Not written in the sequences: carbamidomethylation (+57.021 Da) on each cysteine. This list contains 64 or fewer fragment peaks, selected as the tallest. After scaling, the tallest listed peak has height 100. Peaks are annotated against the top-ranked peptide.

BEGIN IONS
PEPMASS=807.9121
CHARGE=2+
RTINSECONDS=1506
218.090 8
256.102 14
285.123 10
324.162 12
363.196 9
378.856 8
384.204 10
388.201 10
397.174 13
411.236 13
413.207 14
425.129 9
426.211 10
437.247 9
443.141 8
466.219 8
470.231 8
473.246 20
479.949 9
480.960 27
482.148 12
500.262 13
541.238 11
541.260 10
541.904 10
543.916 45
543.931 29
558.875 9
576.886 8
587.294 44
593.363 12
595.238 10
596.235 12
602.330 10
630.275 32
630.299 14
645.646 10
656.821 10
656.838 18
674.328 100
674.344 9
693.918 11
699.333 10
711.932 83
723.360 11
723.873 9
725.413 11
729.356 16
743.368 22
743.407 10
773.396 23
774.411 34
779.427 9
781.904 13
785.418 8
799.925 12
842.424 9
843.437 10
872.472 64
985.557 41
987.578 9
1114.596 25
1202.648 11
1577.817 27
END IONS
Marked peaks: 363.20 is y3, 500.26 is y4, 587.29 is y5, 674.33 is y6, 773.40 is y7, 872.47 is y8, 985.56 is y9, 1114.60 is y10, 630.28 is b6, 743.37 is b7, 842.42 is b8, 656.82 is y12-NH3²⁺, 397.17 is b4-NH3
Sequences that fit:
1. GLDQSEIVVSSHSTR (very strong, 99%)
Mods: none | Elemental formula: C66H111N21O26 | Theoretical neutral mass: 1613.8009 Da | Precursor error: +5.4 ppm | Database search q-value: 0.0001 | Order taken from the database: G1-S5, S13-R15

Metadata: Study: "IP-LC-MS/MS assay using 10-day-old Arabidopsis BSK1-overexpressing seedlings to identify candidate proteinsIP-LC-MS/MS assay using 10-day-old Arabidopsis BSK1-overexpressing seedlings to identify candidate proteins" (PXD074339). Organism of origin: Arabidopsis thaliana. The sample: material: seedlings; time: 10 days; extract: anti-GFP immunoprecipitation. Cleavage enzyme: trypsin. The fragmentation method was CID, and the measurements were made on timsTOF Pro.